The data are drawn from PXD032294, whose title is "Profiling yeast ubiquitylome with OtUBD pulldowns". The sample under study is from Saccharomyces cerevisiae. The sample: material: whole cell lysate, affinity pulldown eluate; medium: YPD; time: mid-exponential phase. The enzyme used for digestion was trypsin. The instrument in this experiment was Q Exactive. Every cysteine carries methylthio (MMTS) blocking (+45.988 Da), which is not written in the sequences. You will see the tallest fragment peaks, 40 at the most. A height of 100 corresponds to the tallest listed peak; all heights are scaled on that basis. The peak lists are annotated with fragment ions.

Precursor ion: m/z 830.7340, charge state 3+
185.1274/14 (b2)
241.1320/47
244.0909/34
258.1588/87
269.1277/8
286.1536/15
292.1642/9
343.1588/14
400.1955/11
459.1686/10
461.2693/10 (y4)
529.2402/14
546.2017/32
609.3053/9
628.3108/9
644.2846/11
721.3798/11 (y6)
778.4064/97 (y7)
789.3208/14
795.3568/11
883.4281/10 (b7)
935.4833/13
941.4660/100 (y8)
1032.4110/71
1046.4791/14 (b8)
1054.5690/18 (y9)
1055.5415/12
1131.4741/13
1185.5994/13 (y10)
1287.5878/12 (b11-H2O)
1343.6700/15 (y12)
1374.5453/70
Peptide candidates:
- IAYKEDYYTGTMIYGPYKGEK [99%]
Chemical formula: C116H168N24O35S
Precursor mass error: -0.9 ppm
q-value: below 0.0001
Protein match: Leucine--tRNA ligase, cytoplasmic (CDC60, P26637)
Location: 482-502
Taxon: Saccharomyces cerevisiae
Precursor neutral mass: 2489.180 Da
Stretches of unproven order: I1-A2, Y3-Y7, G10-T11, P16-Y17, K18-K21